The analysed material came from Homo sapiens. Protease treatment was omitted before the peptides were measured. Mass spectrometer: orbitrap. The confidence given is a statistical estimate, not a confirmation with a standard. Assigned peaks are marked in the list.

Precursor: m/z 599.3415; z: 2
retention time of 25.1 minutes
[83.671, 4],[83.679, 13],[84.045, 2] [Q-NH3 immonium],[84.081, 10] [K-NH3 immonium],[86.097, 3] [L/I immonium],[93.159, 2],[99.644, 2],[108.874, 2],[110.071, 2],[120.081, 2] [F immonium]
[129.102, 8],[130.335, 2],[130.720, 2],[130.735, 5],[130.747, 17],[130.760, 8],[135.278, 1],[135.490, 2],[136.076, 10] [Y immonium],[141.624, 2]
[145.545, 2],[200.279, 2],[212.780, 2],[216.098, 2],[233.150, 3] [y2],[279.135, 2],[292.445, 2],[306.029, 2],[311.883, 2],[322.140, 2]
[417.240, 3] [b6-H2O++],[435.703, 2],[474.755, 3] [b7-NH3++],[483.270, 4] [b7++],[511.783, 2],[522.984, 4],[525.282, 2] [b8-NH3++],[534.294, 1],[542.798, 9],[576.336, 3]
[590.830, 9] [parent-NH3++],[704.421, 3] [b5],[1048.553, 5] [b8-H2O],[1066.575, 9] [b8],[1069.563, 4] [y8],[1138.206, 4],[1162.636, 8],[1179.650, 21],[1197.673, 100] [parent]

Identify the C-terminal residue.
Residue: leucine or isoleucine (L/I).

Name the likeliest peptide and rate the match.
  KYRQKFNTL 99%

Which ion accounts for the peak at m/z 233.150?
m/z 233.150 = y2; the last 2 residues (TL), charge 1+.

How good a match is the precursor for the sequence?
From the calculated m/z, 599.3406, an error of +1.5 ppm follows.